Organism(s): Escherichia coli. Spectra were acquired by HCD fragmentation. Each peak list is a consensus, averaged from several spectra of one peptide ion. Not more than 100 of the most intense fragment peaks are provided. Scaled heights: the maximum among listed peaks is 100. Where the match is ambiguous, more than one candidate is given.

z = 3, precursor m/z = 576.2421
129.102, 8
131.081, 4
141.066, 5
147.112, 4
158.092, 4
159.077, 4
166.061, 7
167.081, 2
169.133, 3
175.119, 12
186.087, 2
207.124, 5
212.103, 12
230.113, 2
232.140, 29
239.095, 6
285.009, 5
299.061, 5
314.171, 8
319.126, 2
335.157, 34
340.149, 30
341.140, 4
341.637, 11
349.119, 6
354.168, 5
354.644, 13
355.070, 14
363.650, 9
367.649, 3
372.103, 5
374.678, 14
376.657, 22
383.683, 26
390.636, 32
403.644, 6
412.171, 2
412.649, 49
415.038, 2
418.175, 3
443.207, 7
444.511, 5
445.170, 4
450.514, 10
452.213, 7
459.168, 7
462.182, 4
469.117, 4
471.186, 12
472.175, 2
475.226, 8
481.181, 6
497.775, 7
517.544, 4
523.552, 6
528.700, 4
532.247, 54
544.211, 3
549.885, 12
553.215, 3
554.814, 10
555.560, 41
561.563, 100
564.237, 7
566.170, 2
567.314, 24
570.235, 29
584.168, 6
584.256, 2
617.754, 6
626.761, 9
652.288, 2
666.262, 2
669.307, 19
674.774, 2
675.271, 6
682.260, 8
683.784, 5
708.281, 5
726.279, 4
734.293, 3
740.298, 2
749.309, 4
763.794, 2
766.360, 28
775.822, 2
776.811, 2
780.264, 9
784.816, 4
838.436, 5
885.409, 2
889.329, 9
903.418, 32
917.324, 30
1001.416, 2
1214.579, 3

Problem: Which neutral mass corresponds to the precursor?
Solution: 1725.704 Da, which is the difference m/z − 1.00728 multiplied by 3.

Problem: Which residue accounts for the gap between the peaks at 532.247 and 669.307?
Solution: It works out to 137.060, which fits histidine (H) (residue mass 137.059).

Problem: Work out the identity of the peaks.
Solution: 175.119 y1 | 232.140 y2 | 475.226 y5 | 532.247 y6 | 669.307 y7 | 335.157 y7^2+ | 766.360 y8 | 383.683 y8^2+ | 903.418 y9 | 452.213 y9^2+ | 528.700 y10^2+ | 749.309 y14^2+ | 523.552 y15^3+ | 159.077 b2 | 230.113 b3 | 481.181 b9^2+ | 776.811 b16^2+ | 158.092 y1-NH3 | 374.678 y8-H2O^2+ | 885.409 y9-H2O | 443.207 y9-H2O^2+ | 740.298 y14-H2O^2+ | 775.822 y15-H2O^2+ | 141.066 b2-H2O | 212.103 b3-H2O | 472.175 b9-H2O^2+ | 131.081 a2 | 570.235 prec-H2O^3+ | 418.175 internal TAMN

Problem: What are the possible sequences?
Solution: GTAMNPVDHPHGGGEGR + a potassium ion in place of a proton (+37.956 Da) (site open), probability 99%